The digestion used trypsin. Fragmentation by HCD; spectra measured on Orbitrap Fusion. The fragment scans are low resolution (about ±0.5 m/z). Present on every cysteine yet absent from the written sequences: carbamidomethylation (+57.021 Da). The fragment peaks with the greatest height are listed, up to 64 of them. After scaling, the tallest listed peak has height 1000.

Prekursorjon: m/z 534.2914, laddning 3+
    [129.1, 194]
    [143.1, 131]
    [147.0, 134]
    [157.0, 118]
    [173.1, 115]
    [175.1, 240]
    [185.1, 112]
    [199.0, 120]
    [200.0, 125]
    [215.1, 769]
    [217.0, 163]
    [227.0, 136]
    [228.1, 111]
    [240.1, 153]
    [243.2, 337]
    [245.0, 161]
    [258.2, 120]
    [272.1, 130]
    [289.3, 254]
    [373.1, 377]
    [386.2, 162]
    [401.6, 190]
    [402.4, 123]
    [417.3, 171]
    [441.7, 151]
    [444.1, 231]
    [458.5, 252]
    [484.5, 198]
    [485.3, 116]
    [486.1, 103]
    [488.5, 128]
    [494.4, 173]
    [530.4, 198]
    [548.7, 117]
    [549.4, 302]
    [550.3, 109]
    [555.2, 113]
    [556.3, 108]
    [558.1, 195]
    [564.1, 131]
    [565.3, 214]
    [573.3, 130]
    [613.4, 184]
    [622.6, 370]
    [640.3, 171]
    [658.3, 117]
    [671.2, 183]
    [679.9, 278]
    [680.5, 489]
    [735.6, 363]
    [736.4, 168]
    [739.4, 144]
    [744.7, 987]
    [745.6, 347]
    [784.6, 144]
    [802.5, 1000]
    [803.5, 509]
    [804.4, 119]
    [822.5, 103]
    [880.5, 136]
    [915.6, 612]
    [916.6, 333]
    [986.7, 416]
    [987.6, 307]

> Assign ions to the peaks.
802.5  y7+
744.7  y13++
215.1  a2+
915.6  y8+
803.5  y7+ M+1
986.7  y9+
622.6  y11++
243.2  b2+
916.6  y8+ M+1
987.6  y9+ M+1
679.9  y12++
289.3  y2+
458.5  y8++
530.4  y4+
558.1  y10++
129.1  y1-H2O+
417.3  y3+

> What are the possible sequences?
IEDEQALGSQLQK[Methyl]K
Confidence: 0.90
Other contenders: nothing close